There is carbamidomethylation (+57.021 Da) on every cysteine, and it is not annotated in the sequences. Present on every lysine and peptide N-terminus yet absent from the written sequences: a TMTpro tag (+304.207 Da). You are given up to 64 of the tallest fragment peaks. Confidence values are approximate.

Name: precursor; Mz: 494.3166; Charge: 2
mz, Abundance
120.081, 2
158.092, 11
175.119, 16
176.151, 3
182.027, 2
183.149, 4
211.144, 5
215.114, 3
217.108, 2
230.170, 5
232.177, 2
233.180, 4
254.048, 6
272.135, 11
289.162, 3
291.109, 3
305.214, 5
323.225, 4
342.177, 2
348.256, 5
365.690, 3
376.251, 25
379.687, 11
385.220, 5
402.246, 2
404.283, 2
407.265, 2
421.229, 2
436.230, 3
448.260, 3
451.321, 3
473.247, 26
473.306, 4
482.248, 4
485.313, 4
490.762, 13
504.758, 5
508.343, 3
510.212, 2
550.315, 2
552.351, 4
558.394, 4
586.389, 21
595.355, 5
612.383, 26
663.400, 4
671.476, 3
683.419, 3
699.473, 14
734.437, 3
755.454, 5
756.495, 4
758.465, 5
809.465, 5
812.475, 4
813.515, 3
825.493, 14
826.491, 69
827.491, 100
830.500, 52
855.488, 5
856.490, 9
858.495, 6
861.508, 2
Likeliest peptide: APLIGGR
Probability correct: 0.98
Modifications: only the fixed ones
Share of listed intensity explained: 29%
Cleavages seen: 6 of 6
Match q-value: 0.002
Species: Mus musculus
Matched peaks:
y6	612.38
b1	376.25
b3	586.39
y1	175.12
b4	699.47
y1-17	158.09
y3-17	272.14
y4-17	385.22
y6-17	595.36
a1	348.26
whole tag	305.21
precursor-18(2+)	485.31
b5	756.50
a3	558.39
b2	473.31
y2-17	215.11
y3	289.16
a4	671.48
b6	813.52
y4	402.25

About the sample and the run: The sample material stems from Mus musculus. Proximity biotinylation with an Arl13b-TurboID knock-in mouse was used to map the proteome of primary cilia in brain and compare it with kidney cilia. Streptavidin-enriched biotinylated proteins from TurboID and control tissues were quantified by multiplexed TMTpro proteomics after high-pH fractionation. Sample conditions: extract: streptavidin-enriched biotinylated proteins; fraction: fraction 9. Enzymatic digestion was performed using trypsin. Fragmented by HCD.